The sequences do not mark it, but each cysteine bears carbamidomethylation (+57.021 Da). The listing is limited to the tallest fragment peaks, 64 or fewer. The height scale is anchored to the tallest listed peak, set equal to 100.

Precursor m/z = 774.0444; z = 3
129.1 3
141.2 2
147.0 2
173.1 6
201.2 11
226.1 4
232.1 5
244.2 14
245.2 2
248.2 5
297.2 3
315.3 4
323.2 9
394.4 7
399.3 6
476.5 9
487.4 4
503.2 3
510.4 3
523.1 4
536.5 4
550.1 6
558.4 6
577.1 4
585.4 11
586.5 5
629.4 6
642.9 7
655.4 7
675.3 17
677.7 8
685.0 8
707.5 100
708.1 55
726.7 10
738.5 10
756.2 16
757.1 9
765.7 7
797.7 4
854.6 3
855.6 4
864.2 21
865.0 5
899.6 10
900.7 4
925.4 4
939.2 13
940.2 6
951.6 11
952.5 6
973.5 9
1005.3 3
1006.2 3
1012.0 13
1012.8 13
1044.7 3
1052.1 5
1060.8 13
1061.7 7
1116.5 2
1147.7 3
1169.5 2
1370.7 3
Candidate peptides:
  AEPPKAPEQEQAAPGPAAGGEAPK with a sodium ion in place of a proton (+21.982 Da); the site is not settled: 0.90
Protein match: Brain acid soluble protein 1 (BASP1, P80723); Organism: Homo sapiens; Neutral mass: 2319.111 Da
Peaks accounted for: y(1) (147.0); y(2) (244.2); y(6) (558.4); y(7) (629.4); y(9) (797.7); y(9)²⁺ (399.3); y(10) (854.6); y(11) (951.6); y(11)²⁺ (476.5); y(18)²⁺ (864.2); y(19)²⁺ (899.6); y(21)²⁺ (1012.0); y(21)³⁺ (675.3); y(22)²⁺ (1060.8); y(22)³⁺ (707.5); b(2) (201.2); b(20)²⁺ (939.2); y(1)-H2O (129.1); y(3)-H2O (297.2); a(2) (173.1); y(11) iso1 (952.5)

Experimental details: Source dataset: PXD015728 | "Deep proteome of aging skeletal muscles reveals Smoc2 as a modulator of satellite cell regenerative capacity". Sample species: Homo sapiens. Digested with trypsin. Instrument of acquisition: Orbitrap Fusion Lumos. Fragments were measured at unit resolution, so match them within 0.5 m/z.